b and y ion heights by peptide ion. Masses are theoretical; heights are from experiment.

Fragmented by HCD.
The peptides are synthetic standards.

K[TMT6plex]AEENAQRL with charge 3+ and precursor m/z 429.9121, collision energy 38
mz 132.102 h 20 annotation y_1
mz 288.203 h 150 annotation y_2
mz 416.262 h 210 annotation y_3
mz 429.302 h 1000 annotation b_2
mz 487.299 h 270 annotation y_4
mz 558.345 h 450 annotation b_3
mz 601.342 h 340 annotation y_5
mz 687.387 h 100 annotation b_4
mz 730.384 h 160 annotation y_6

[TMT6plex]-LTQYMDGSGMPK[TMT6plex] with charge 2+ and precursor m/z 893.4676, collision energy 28
mz 343.254 h 310 annotation b_1
mz 376.276 h 90 annotation y_1
mz 444.302 h 150 annotation b_2
mz 473.328 h 1000 annotation y_2
mz 572.361 h 230 annotation b_3
mz 604.369 h 40 annotation y_3
mz 661.390 h 150 annotation y_4
mz 735.424 h 180 annotation b_4
mz 748.422 h 40 annotation y_5
mz 805.444 h 670 annotation y_6
mz 866.464 h 100 annotation b_5
mz 920.471 h 180 annotation y_7
mz 981.491 h 650 annotation b_6
mz 1051.511 h 110 annotation y_8
mz 1125.545 h 60 annotation b_8
mz 1182.566 h 120 annotation b_9
mz 1214.575 h 110 annotation y_9
mz 1313.607 h 290 annotation b_10
mz 1342.633 h 40 annotation y_10
mz 1443.681 h 110 annotation y_11

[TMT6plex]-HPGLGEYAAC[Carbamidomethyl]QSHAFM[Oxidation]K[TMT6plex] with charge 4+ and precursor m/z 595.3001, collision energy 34
mz 232.645 h 50 annotation b_2++
mz 261.155 h 440 annotation b_3++
mz 317.697 h 170 annotation b_4++
mz 346.208 h 380 annotation b_5++
mz 367.229 h 1000 annotation b_1
mz 376.276 h 230 annotation y_1
mz 410.729 h 760 annotation b_6++
mz 439.741 h 70 annotation y_5++
mz 464.282 h 40 annotation b_2
mz 483.257 h 80 annotation y_6++
mz 492.261 h 260 annotation b_7++
mz 521.303 h 360 annotation b_3
mz 523.311 h 110 annotation y_2
mz 527.780 h 120 annotation b_8++
mz 547.287 h 50 annotation y_7++
mz 563.298 h 70 annotation b_9++
mz 627.302 h 280 annotation y_8++
mz 634.387 h 120 annotation b_4
mz 662.821 h 500 annotation y_9++
mz 670.380 h 130 annotation y_3
mz 671.324 h 70 annotation y_16+++
mz 691.409 h 150 annotation b_5
mz 698.339 h 380 annotation y_10++
mz 741.417 h 190 annotation y_4
mz 779.871 h 230 annotation y_11++
mz 820.451 h 270 annotation b_6
mz 872.903 h 150 annotation y_13++
mz 878.476 h 70 annotation y_5
mz 929.445 h 60 annotation y_14++
mz 965.508 h 70 annotation y_6

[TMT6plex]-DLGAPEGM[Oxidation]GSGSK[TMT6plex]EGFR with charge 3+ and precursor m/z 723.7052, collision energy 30
mz 175.119 h 330 annotation y_1
mz 322.187 h 30 annotation y_2
mz 345.197 h 540 annotation b_1
mz 379.209 h 580 annotation y_3
mz 433.258 h 80 annotation y_5++
mz 458.281 h 270 annotation b_2
mz 476.774 h 60 annotation y_6++
mz 505.285 h 170 annotation y_7++
mz 508.251 h 60 annotation y_4
mz 515.303 h 260 annotation b_3
mz 548.801 h 90 annotation y_8++
mz 577.312 h 200 annotation y_9++
mz 586.340 h 1000 annotation b_4
mz 679.340 h 670 annotation y_11++
mz 792.388 h 370 annotation y_13++
mz 812.435 h 570 annotation b_6
mz 827.906 h 70 annotation y_14++
mz 831.432 h 80 annotation b_13++
mz 856.417 h 250 annotation y_15++
mz 869.457 h 170 annotation b_7
mz 895.953 h 460 annotation b_14++
mz 912.959 h 360 annotation y_16++
mz 924.464 h 70 annotation b_15++
mz 997.998 h 260 annotation b_16++
mz 1153.616 h 90 annotation y_9

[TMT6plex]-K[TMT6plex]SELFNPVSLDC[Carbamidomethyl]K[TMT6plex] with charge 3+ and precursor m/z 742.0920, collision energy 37
mz 294.218 h 10 annotation b_1++
mz 337.734 h 20 annotation b_2++
mz 376.276 h 120 annotation y_1
mz 402.255 h 400 annotation b_3++
mz 458.797 h 270 annotation b_4++
mz 524.289 h 30 annotation y_7++
mz 532.331 h 300 annotation b_5++
mz 536.306 h 380 annotation y_2
mz 587.428 h 40 annotation b_1
mz 589.353 h 1000 annotation b_6++
mz 637.879 h 160 annotation b_7++
mz 651.333 h 240 annotation y_3
mz 674.460 h 10 annotation b_2
mz 687.413 h 70 annotation b_8++
mz 730.929 h 40 annotation b_9++
mz 764.417 h 130 annotation y_4
mz 803.503 h 100 annotation b_3
mz 844.985 h 20 annotation b_11++
mz 851.449 h 550 annotation y_5
mz 916.587 h 80 annotation b_4
mz 950.518 h 80 annotation y_6
mz 1047.571 h 210 annotation y_7
mz 1063.655 h 80 annotation b_5
mz 1161.614 h 40 annotation y_8
mz 1177.698 h 220 annotation b_6
mz 1308.682 h 20 annotation y_9

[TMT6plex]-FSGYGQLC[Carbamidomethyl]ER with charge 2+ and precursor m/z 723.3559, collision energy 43
mz 175.119 h 1000 annotation y_1
mz 304.162 h 200 annotation y_2
mz 377.239 h 420 annotation b_1
mz 464.192 h 150 annotation y_3
mz 464.271 h 250 annotation b_2
mz 521.292 h 520 annotation b_3
mz 577.276 h 120 annotation y_4
mz 684.355 h 580 annotation b_4
mz 741.377 h 500 annotation b_5
mz 762.356 h 140 annotation y_6
mz 869.435 h 730 annotation b_6
mz 925.420 h 70 annotation y_7
mz 1069.473 h 340 annotation y_9

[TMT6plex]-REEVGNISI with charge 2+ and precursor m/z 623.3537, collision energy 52
mz 132.102 h 1000 annotation y_1
mz 219.134 h 597 annotation y_2
mz 372.216 h 158 annotation b_4++
mz 386.271 h 597 annotation b_1
mz 400.727 h 562 annotation b_5++
mz 457.748 h 597 annotation b_6++
mz 515.314 h 281 annotation b_2
mz 644.357 h 562 annotation b_3
mz 743.425 h 158 annotation b_4
mz 800.446 h 351 annotation b_5
mz 914.489 h 562 annotation b_6

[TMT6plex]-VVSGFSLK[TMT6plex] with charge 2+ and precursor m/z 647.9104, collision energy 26
mz 329.239 h 890 annotation b_1
mz 376.276 h 380 annotation y_1
mz 428.307 h 580 annotation b_2
mz 489.360 h 110 annotation y_2
mz 515.339 h 260 annotation b_3
mz 572.361 h 120 annotation b_4
mz 576.392 h 230 annotation y_3
mz 719.429 h 170 annotation b_5
mz 723.460 h 100 annotation y_4
mz 780.482 h 320 annotation y_5
mz 806.461 h 140 annotation b_6
mz 867.514 h 680 annotation y_6
mz 919.545 h 210 annotation b_7
mz 966.582 h 1000 annotation y_7